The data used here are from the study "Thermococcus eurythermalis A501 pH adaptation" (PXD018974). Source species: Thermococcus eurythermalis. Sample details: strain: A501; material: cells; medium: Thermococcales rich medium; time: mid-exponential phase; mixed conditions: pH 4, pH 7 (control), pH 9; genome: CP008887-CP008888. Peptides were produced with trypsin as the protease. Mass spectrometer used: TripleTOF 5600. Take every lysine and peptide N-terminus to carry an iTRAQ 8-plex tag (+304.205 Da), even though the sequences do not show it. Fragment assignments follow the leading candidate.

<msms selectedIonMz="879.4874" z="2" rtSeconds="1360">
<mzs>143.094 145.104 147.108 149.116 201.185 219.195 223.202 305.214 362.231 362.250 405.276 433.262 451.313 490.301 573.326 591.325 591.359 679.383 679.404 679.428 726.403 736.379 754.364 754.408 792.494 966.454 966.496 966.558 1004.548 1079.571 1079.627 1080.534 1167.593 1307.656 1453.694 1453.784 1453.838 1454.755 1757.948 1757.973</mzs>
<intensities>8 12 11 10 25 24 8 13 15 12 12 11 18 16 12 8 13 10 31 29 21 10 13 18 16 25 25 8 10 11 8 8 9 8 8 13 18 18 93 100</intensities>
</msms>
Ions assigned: {"y1 +K": 451.313, "y3 +PM": 679.404, "y4 +I": 792.494, "y6 +PD": 1004.548, "y7 +Y": 1167.593, "b1 +G": 362.231, "b2 +A": 433.262, "b3 +G": 490.301, "b4 +T": 591.325, "b5 +Y": 754.408, "b7 +PD": 966.496, "b8 +I": 1079.571, "b10 +PM": 1307.656, "b4-H2O": 573.326, "b5-H2O": 736.379, "a2": 405.276, "a5": 726.403, "precursor": 1757.948, "intact tag": 305.214}
Best match: GAGTYPDIPMK - near certain, 99%
Mods: only the fixed ones
Molecular formula: C65[13C]14H128N18[15N]2O22S
Calculated monoisotopic mass: 1756.9643 Da
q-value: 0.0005
Protein: 2,3-bisphosphoglycerate-independent phosphoglycerate mutase (apgM, A0A097QUE8)
Position in protein: 226-236
Taxon: Thermococcus eurythermalis
Precursor neutral mass: 1756.960 Da